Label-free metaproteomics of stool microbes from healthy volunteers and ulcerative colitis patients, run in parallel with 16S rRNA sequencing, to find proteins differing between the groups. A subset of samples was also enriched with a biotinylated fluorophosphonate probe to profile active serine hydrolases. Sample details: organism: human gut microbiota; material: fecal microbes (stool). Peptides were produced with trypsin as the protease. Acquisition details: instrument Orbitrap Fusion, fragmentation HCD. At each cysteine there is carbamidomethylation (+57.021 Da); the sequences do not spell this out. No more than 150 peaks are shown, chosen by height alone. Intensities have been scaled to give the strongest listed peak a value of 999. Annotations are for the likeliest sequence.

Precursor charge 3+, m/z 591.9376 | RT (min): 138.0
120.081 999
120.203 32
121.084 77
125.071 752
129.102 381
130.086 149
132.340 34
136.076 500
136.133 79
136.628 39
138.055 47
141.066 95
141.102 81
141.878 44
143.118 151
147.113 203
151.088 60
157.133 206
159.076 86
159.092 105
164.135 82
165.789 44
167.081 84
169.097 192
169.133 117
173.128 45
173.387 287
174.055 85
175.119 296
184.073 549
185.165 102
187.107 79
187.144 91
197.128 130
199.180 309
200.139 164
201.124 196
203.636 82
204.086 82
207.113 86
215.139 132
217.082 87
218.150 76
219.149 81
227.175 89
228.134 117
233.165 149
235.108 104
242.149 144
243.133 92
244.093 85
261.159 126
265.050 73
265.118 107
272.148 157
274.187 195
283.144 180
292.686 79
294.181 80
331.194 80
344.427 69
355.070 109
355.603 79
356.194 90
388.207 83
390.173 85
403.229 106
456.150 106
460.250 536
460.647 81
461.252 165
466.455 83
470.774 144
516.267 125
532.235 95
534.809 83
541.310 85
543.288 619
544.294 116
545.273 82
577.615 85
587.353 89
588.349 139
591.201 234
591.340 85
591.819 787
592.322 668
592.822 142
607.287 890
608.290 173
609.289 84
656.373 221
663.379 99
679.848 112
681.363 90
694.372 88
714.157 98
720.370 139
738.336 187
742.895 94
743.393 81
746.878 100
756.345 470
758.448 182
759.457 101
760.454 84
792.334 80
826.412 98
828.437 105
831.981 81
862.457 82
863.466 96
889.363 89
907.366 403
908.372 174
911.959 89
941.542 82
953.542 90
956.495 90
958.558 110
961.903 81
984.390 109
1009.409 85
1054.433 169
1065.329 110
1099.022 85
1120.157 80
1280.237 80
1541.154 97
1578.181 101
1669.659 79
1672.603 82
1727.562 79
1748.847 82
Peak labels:
- 175.12: y1+ +R
- 274.19: y2+ +V
- 403.23: y3+ +E
- 460.25: y4+ +G
- 607.29: y5+ +M[+15.9949]
- 720.37: y6+ +I
- 169.10: b2+ +AP
- 792.33: b7+
- 907.37: b8+ +D
- 1054.43: b9+ +F
- 543.29: y5-CH4SO+
- 656.37: y6-CH4SO+
- 151.09: b2-H2O+
- 889.36: b8-H2O+
- 141.10: a2+
- 242.15: a3+
- 120.08: F immonium
- 136.08: Y immonium
- 121.08: F immonium isotope
- 461.25: y4+ isotope
- 544.29: y5-CH4SO+ isotope
- 608.29: y5+ isotope
- 609.29: y5+ 2nd isotope
- 908.37: b8+ isotope
Possible peptides:
#1 APTTEYEDFIM[+15.9949]GEVR	firm
PTMs: oxidation on M11
Calculated monoisotopic mass: 1772.7927 Da
Explained intensity: 31%
Precursor neutral mass: 1772.791 Da